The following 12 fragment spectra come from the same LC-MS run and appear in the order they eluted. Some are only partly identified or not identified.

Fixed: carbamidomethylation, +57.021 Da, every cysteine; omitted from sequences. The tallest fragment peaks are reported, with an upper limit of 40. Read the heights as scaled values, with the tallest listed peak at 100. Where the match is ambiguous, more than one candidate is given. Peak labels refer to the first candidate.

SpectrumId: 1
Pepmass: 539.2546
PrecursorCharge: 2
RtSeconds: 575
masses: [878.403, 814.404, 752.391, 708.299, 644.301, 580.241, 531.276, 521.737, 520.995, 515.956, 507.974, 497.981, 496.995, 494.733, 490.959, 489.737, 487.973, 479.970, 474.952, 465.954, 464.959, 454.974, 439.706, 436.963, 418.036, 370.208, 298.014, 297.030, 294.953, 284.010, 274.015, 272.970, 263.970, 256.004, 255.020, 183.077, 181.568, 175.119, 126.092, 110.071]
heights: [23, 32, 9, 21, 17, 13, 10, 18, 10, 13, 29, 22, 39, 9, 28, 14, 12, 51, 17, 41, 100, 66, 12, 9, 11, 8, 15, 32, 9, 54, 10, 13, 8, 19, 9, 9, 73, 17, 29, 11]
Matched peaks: 175.119 = y1 +R, 580.241 = y4 +EM[Oxidation]E, 708.299 = y5 +Q, 878.403 = y6 +K[Acetyl], 439.706 = y6^2, 370.208 = b3 +AQK[Acetyl], 644.301 = y5-CH4SO, 814.404 = y6-CH4SO, 494.733 = y7-H2O^2, 183.077 = b2-NH3, 126.092 = Imm-K(ac)-NH3
Peptide call: AQK[Acetyl]QEM[Oxidation]ER, 0.90
Error: +2.4 ppm
Bond coverage: 4 of 7
Protein match: 60S ribosomal export protein NMD3 (NMD3, P38861)
Position in protein: 434-441

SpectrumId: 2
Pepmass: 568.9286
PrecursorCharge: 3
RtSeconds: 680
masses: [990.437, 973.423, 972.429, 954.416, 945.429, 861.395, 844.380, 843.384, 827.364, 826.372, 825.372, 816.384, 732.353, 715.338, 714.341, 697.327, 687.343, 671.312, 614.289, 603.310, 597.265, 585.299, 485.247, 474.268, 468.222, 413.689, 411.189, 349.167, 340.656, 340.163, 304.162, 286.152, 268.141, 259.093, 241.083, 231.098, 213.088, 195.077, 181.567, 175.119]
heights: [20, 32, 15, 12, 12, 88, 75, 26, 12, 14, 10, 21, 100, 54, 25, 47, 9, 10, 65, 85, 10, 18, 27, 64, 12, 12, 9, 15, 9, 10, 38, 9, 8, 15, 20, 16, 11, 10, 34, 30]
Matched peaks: 175.119 = y1 +R, 304.162 = y2 +E, 474.268 = y3 +K[Acetyl], 603.310 = y4 +E, 732.353 = y5 +E, 861.395 = y6 +E, 990.437 = y7 +E, 485.247 = b4, 614.289 = b5 +E, 715.338 = b6 +T, 844.380 = b7 +E, 973.423 = b8 +E, 286.152 = y2-H2O, 585.299 = y4-H2O, 714.341 = y5-H2O, 843.384 = y6-H2O, 972.429 = y7-H2O, 268.141 = b2-NH3, 468.222 = b4-NH3, 597.265 = b5-NH3, 697.327 = b6-H2O, 349.167 = b6-H2O^2, 826.372 = b7-H2O, 413.689 = b7-H2O^2, 687.343 = a6, 816.384 = a7, 945.429 = a8, 213.088 = internal ET-H2O, 231.098 = internal ET, 241.083 = internal EE-H2O, 259.093 = internal EE
Peptide call: QRAEETEEEEK[Acetyl]ER, 0.99
Error: +2.4 ppm
Bond coverage: 9 of 12
Protein match: GTP cyclohydrolase 1 (FOL2, P51601)
Position in protein: 45-57

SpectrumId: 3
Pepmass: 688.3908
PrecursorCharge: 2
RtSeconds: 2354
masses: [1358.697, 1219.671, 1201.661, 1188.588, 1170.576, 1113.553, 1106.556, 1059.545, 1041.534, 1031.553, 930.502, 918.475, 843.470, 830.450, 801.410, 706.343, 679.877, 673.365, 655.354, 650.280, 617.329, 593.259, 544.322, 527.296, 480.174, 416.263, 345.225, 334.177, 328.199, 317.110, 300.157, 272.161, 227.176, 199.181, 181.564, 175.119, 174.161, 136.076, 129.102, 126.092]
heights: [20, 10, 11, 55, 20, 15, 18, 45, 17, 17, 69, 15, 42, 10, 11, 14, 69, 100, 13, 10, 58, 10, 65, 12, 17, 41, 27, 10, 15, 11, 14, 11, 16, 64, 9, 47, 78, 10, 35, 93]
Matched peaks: 175.119 = y1 +R, 345.225 = y2 +K[Acetyl], 1219.671 = y9, 918.475 = b7, 1031.553 = b8 +I, 1201.661 = b9 +K[Acetyl], 328.199 = y2-NH3, 679.877 = p-NH3^2, 126.092 = Imm-K(ac)-NH3, 136.076 = Imm-Y
Peptide call: RLNEEYLIK[Acetyl]R, 0.90
Error: +3.7 ppm
Bond coverage: 4 of 9
Protein match: Acetyl-CoA carboxylase (ACC1, Q00955)
Position in protein: 2129-2138

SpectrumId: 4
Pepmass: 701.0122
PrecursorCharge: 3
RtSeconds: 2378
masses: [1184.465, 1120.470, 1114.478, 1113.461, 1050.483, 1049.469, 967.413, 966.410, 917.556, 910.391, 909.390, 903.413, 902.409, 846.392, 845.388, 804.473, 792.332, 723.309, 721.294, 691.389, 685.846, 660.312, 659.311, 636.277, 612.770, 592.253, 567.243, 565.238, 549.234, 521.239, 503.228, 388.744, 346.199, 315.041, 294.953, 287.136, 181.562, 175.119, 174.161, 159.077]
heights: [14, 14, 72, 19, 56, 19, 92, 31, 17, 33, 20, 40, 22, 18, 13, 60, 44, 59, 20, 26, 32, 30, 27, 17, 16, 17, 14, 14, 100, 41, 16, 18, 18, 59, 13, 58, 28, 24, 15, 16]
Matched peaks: 175.119 = y1 +R, 592.253 = y4 +CEQ, 721.294 = y5 +E, 792.332 = y6 +A, 1184.465 = y10, 691.389 = b6, 346.199 = b6^2, 804.473 = b7 +I, 917.556 = b8 +I, 1120.470 = y10-CH4SO
Peptide call: K[Acetyl]VGHINIIASSM[Oxidation]AECEQR, 0.90
Error: +2.6 ppm
Bond coverage: 7 of 17
Protein match: Phosphoribosylaminoimidazole carboxylase (ADE2, P21264)
Position in protein: 358-375

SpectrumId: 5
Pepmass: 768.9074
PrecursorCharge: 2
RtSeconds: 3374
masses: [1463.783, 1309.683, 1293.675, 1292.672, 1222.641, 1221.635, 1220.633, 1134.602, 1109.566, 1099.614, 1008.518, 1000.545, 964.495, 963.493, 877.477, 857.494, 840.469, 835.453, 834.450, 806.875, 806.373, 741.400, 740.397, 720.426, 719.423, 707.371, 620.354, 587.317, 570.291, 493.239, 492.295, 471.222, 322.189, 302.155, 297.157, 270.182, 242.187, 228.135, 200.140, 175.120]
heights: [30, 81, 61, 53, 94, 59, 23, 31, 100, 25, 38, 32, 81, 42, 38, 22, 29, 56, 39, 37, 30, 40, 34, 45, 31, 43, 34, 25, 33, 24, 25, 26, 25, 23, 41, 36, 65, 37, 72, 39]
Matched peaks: 175.120 = y1 +R, 493.239 = y5, 707.371 = y7 +TL, 877.477 = y8 +K[Acetyl], 1008.518 = y9 +M, 1109.566 = y10 +T, 1222.641 = y11 +I, 1309.683 = y12 +S, 228.135 = b2 +NI, 297.157 = b3-H2O, 200.140 = a2
Peptide call: NISITMK[Acetyl]TLSSSGR, 0.99
Error: +1.6 ppm
Bond coverage: 8 of 13
Protein match: Fimbrin (SAC6, P32599)
Position in protein: 520-533

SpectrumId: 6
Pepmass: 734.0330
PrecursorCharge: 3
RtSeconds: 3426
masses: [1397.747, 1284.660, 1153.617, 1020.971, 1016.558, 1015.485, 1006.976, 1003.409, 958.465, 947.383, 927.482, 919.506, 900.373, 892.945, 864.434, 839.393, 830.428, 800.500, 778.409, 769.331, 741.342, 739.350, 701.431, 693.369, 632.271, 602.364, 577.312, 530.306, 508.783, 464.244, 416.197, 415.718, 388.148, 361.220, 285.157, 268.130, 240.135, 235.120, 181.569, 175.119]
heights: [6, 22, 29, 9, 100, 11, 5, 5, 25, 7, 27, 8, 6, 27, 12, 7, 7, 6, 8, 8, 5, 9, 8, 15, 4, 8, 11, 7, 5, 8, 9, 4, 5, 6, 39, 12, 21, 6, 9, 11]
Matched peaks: 175.119 = y1 +R, 361.220 = y3 +SV, 919.506 = y8, 1016.558 = y9 +P, 508.783 = y9^2, 1153.617 = y10 +H, 577.312 = y10^2, 1284.660 = y11 +M, 1397.747 = y12 +I, 778.409 = y14^2 +SA, 864.434 = y16^2 +GD, 892.945 = y17^2 +G, 958.465 = y18^2 +M, 1015.485 = y19^2 +N, 285.157 = b2 +K[Acetyl]N, 416.197 = b3 +M, 1006.976 = y19-NH3^2, 268.130 = b2-NH3, 235.120 = internal HP
Peptide call: K[Acetyl]NMGGDSAIMHPSQMVISVR, 0.98
Error: +7.9 ppm
Bond coverage: 12 of 19
Protein match: Clathrin heavy chain (CHC1, P22137)
Position in protein: 63-82

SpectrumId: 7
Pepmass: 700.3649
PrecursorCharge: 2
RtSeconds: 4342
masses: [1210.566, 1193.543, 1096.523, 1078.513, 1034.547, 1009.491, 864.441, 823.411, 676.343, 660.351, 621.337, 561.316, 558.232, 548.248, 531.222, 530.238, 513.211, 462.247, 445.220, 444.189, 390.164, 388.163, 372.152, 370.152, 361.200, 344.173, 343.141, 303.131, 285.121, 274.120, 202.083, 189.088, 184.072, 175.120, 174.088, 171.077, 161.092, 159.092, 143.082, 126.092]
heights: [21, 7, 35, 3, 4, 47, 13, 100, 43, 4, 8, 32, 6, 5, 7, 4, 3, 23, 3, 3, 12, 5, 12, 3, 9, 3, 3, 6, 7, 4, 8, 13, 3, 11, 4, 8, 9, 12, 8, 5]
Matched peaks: 175.120 = y1 +R, 660.351 = y6, 864.441 = y8 +GF, 1034.547 = y9 +K[Acetyl], 126.092 = Imm-K(ac)-NH3
Peptide call: AFFK[Acetyl]GFGPTMVR, 0.90
Error: +2.4 ppm
Bond coverage: 4 of 11
Protein match: Carrier protein YMC2, mitochondrial (YMC2, P38087)
Position in protein: 296-307
Probably co-isolated: STNSWFDVTWR (2+), giving 189.088 = b2, 303.131 = b3, 361.200 = y2, 390.164 = b4, 462.247 = y3, 561.316 = y4, 676.343 = y5, 823.411 = y6, 1009.491 = y7, 1096.523 = y8, 1210.566 = y9

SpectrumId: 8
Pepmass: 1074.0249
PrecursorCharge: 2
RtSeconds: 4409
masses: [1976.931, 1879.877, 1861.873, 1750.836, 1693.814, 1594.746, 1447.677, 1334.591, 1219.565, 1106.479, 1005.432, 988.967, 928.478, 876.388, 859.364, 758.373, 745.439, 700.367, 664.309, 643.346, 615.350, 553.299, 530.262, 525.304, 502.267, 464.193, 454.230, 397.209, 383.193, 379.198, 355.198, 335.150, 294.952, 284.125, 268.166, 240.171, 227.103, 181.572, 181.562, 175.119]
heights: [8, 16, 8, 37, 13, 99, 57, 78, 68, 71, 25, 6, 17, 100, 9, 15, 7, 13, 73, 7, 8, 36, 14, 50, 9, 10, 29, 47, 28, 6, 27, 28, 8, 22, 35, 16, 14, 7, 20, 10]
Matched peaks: 175.119 = y1 +R, 335.150 = y2 +C, 464.193 = y3 +E, 664.309 = y5 +SI, 876.388 = y7 +PD, 1005.432 = y8 +E, 1106.479 = y9 +T, 1219.565 = y10 +I, 1334.591 = y11 +D, 1447.677 = y12 +L, 1594.746 = y13 +F, 1693.814 = y14 +V, 1750.836 = y15 +G, 1879.877 = y16 +E, 1976.931 = y17 +P, 988.967 = y17^2, 268.166 = b2 +K[Acetyl]P, 397.209 = b3 +E, 454.230 = b4 +G, 553.299 = b5 +V, 700.367 = b6 +F, 928.478 = b8 +LD, 859.364 = y7-NH3, 1861.873 = y16-H2O, 379.198 = b3-H2O, 240.171 = a2, 525.304 = a5, 227.103 = internal PE, 284.125 = internal PEG, 383.193 = internal PEGV, 530.262 = internal PEGVF, 643.346 = internal PEGVFL
Peptide call: K[Acetyl]PEGVFLDITEPDSIECR, 0.99
Error: +4.7 ppm
Bond coverage: 15 of 17
Protein match: NAD-dependent malic enzyme, mitochondrial (MAE1, P36013)
Position in protein: 204-221

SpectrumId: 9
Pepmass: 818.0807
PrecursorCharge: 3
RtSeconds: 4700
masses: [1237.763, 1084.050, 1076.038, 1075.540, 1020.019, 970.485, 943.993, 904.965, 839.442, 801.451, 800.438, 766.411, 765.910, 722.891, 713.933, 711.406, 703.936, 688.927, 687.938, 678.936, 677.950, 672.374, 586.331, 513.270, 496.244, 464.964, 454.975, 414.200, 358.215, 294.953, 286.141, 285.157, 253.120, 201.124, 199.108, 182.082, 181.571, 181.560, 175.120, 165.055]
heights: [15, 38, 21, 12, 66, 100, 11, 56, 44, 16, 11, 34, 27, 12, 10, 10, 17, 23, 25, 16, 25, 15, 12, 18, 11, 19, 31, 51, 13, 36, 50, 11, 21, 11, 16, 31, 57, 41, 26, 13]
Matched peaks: 175.120 = y1 +R, 765.910 = y13^2, 839.442 = y14^2 +F, 904.965 = y15^2 +M, 970.485 = y16^2 +M, 1020.019 = y17^2 +V, 1084.050 = y18^2 +Q, 286.141 = b2 +DK[Acetyl], 414.200 = b3 +Q, 513.270 = b4 +V, 1075.540 = y18-NH3^2, 496.244 = b4-NH3, 201.124 = internal LS, 766.411 = y13^2 iso1, 1076.038 = y18-NH3^2 iso1
Peptide call: DK[Acetyl]QVMMFSATLSQEIRPICR, 0.90
Error: +5.3 ppm
Bond coverage: 7 of 19
Protein match: ATP-dependent RNA helicase SUB2 (SUB2, Q07478)
Position in protein: 240-259

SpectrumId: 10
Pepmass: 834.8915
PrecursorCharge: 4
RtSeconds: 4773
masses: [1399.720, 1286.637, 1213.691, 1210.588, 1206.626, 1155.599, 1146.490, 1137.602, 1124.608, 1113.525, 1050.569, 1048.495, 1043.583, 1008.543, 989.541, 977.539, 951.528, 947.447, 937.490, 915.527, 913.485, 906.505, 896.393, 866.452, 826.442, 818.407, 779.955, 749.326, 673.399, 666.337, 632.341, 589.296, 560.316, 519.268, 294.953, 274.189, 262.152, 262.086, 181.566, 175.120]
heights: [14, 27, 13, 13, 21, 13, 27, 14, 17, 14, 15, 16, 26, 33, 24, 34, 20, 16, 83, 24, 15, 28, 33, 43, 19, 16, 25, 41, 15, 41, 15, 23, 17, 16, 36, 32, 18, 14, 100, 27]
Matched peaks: 175.120 = y1 +R, 274.189 = y2 +V, 589.296 = y5 +AED, 749.326 = y6 +C, 896.393 = y7 +F, 1146.490 = y9 +SY, 262.086 = b2 +NM[Oxidation]
Peptide call: NM[Oxidation]LK[Acetyl]DSHLDPELFHDIQVSYFCAEDVR, 0.90
Error: +4.2 ppm
Bond coverage: 7 of 26
Protein match: Trans-aconitate 3-methyltransferase (TMT1, P32643)
Position in protein: 189-215

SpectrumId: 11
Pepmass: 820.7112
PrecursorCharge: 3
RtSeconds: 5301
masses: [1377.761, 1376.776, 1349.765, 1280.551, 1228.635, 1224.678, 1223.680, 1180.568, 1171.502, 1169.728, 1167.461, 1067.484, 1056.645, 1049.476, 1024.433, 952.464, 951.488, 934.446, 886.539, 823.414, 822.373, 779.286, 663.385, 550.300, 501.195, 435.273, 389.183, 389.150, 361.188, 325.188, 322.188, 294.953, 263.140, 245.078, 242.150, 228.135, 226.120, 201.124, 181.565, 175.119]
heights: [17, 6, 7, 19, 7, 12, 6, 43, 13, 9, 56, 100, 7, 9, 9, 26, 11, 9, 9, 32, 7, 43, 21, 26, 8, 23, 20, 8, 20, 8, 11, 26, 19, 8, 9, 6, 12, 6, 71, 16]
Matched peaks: 175.119 = y1 +R, 322.188 = y2 +F, 435.273 = y3 +L, 550.300 = y4 +D, 663.385 = y5 +L, 823.414 = y6 +C, 952.464 = y7 +E, 1067.484 = y8 +D, 1180.568 = y9 +I, 226.120 = b3 +GPA, 389.183 = b4 +Y, 1167.461 = b11, 1280.551 = b12 +I, 934.446 = y7-H2O, 1049.476 = y8-H2O, 361.188 = a4, 245.078 = internal DE, 389.150 = internal CLD, 501.195 = internal PSNSD
Peptide call: GPAYPSNSDYDIIDECLDLFR, 0.99
Error: +6.8 ppm
Bond coverage: 12 of 20
Protein match: Actin-related protein 2/3 complex subunit 3 (ARC18, Q05933)
Position in protein: 32-52

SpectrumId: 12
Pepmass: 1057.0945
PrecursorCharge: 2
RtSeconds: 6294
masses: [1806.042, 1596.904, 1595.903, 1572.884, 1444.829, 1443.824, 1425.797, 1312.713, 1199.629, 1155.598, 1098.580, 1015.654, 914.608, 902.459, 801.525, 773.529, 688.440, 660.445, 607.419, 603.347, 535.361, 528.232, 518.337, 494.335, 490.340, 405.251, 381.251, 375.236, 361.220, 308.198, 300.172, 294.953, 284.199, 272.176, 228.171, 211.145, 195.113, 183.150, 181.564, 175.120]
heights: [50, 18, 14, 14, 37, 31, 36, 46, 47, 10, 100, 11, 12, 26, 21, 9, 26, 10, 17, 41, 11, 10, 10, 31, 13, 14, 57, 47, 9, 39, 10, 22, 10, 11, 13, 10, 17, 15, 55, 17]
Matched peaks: 175.120 = y1 +R, 361.220 = y3 +SV, 1443.824 = y12, 300.172 = b2 +WL, 1425.797 = y12-H2O, 272.176 = a2, 1444.829 = y12 iso1
Peptide call: WLIEGAPK[Acetyl]VILFDLDSVR, 0.60

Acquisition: This sample is of Saccharomyces cerevisiae origin. Bead-beating lysis, reduction/alkylation, LysC digestion (or Sulfo-NHS acetylation plus trypsin for Lys variants), C18 stage-tip desalting; C18 nanoLC 95-min gradient, Orbitrap Eclipse data-dependent HCD MS/MS. Sample details: material: cells; medium: medium lacking leucine and uracil. Protein cleavage by trypsin. The fragmentation method was HCD, and the measurements were made on Orbitrap Eclipse.